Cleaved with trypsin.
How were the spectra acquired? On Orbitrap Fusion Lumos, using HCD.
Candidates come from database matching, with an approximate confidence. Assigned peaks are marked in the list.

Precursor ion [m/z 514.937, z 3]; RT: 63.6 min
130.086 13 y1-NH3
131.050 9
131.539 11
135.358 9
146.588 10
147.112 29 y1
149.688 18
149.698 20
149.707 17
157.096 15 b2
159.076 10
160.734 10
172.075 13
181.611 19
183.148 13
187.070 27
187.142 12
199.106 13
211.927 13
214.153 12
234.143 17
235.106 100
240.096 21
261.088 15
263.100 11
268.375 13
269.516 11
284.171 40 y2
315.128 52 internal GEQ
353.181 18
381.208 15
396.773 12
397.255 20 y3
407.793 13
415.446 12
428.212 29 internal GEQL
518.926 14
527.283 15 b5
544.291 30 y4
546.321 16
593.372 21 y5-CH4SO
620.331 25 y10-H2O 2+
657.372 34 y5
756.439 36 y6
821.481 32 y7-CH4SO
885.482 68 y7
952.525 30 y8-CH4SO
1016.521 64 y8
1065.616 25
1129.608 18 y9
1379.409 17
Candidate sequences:
  VGEQLMEVLM[Oxidation]LHK [0.99]
Theoretical neutral mass: 1541.7946 Da
Explained intensity: 50%
Cleavages seen: 10 of 12
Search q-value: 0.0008
Residues the ladder does not order: V1-G2, E3-Q4